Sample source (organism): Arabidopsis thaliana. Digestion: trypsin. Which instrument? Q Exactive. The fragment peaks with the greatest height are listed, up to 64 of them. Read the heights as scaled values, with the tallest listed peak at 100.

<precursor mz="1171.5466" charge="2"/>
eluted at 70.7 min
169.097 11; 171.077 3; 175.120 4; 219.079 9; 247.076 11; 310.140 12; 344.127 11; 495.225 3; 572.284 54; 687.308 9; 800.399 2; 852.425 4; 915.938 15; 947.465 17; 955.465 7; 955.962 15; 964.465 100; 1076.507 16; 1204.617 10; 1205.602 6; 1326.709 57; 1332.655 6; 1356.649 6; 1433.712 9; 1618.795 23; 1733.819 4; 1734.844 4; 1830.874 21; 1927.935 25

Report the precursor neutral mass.
Take the m/z, subtract 1.00728, multiply what remains by 2, and you get 2341.079 Da.

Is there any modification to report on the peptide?
No modification to report.

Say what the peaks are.
175.120 -> y_1, 572.284 -> y_4, 687.308 -> y_5, 800.399 -> y_6, 947.465 -> y_7, 1076.507 -> y_8, 1332.655 -> y_10, 1433.712 -> y_11, 1618.795 -> y_13, 1733.819 -> y_14, 1830.874 -> y_15, 915.938 -> y_15²⁺, 1927.935 -> y_16, 964.465 -> y_16²⁺, 247.076 -> b_2, 344.127 -> b_3, 955.465 -> y_16-H2O²⁺, 219.079 -> a_2, 169.097 -> internal PA, 310.140 -> internal PPD, 495.225 -> internal PPDGQ, 955.962 -> y_16-H2O²⁺ 13C

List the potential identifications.
DMPAPPDGQTQKEFIDSYFR
Estimated confidence: secure
Other possibilities: none

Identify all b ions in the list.
b2 and b3.